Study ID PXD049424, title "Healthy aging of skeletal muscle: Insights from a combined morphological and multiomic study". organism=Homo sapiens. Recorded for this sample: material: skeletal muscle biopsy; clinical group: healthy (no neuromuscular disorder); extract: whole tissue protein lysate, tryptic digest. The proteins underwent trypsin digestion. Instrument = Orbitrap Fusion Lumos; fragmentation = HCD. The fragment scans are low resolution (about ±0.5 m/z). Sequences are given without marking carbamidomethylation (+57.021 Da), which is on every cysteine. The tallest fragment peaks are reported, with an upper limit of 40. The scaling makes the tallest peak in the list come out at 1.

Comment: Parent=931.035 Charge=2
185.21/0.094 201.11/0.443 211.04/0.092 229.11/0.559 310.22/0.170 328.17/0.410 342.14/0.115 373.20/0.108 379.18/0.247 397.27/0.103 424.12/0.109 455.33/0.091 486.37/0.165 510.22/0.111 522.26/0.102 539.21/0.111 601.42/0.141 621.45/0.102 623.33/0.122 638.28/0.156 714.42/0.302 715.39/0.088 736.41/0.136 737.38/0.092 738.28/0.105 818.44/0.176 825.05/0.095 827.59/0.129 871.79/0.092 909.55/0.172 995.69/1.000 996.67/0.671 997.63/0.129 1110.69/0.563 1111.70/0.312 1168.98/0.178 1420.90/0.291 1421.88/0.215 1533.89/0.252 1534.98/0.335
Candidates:
  EVVLD[Dehydrated]NVDPAILDLIIK (confidence 80%)
Peak annotations: 373.20 y3, 486.37 y4, 601.42 y5, 714.42 y6, 827.59 y7, 995.69 y9, 1110.69 y10, 1420.90 y13, 1533.89 y14, 229.11 b2, 328.17 b3, 211.04 b2-18, 310.22 b3-18, 201.11 a2, 510.22 a5, 715.39 y6 iso1, 996.67 y9 iso1, 1111.70 y10 iso1, 1421.88 y13 iso1